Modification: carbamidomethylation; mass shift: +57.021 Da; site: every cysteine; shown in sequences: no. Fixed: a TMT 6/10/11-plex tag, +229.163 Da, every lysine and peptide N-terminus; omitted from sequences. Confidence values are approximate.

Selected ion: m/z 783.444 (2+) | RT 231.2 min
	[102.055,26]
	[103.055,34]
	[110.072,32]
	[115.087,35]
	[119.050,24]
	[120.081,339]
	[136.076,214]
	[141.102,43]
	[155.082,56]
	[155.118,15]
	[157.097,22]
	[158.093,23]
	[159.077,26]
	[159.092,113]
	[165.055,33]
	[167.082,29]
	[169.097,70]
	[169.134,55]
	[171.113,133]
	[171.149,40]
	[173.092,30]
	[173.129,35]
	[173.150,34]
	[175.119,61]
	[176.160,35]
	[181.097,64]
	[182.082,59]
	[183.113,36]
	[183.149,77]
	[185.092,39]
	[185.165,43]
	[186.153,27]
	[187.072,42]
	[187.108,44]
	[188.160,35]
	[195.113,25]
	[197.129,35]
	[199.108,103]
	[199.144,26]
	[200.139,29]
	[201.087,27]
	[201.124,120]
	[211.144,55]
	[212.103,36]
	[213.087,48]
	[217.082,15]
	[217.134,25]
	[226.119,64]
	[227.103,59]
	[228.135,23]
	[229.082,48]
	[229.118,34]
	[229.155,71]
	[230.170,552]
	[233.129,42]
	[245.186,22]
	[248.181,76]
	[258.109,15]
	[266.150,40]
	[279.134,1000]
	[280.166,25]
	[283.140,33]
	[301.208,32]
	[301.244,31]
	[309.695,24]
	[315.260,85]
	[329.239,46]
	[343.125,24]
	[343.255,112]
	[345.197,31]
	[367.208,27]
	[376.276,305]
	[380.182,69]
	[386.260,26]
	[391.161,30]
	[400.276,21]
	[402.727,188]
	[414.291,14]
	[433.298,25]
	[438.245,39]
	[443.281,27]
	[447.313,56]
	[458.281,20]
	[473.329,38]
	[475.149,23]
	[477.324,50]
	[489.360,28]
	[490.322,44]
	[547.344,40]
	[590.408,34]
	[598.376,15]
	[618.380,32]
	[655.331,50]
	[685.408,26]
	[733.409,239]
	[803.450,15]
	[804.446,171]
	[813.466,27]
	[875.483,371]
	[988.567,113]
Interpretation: LFGADAALVVTPY
Match confidence: confident, 99%
PTMs: only the fixed ones
Chemical formula: C72[13C]4H117N14[15N]O20
Calculated mass: 1564.8704 Da
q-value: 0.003
Observed mass: 1564.873 Da
Order taken from the database: none
Peak labels: 182.082 y1; 279.134 y2; 380.182 y3; 343.255 b1; 490.322 b2; 547.344 b3; 618.380 b4; 733.409 b5; 804.446 b6; 875.483 b7; 988.567 b8; 315.260 a1; 159.077 internal AD-CO; 171.113 internal TP-CO; 171.149 internal VV-CO; 173.129 internal VT-CO; 181.097 internal TP-H2O; 183.113 internal VT-H2O; 187.072 internal AD; 199.108 internal TP; 199.144 internal VV; 201.124 internal VT; 258.109 internal ADA; 391.161 internal FGAD; 120.081 F immonium; 136.076 Y immonium; 230.170 cleaved tag

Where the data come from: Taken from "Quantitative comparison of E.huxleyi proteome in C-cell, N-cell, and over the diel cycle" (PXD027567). organism=Emiliania huxleyi. The proteins were cleaved with trypsin. Data were collected with HCD fragmentation on Q Exactive HF.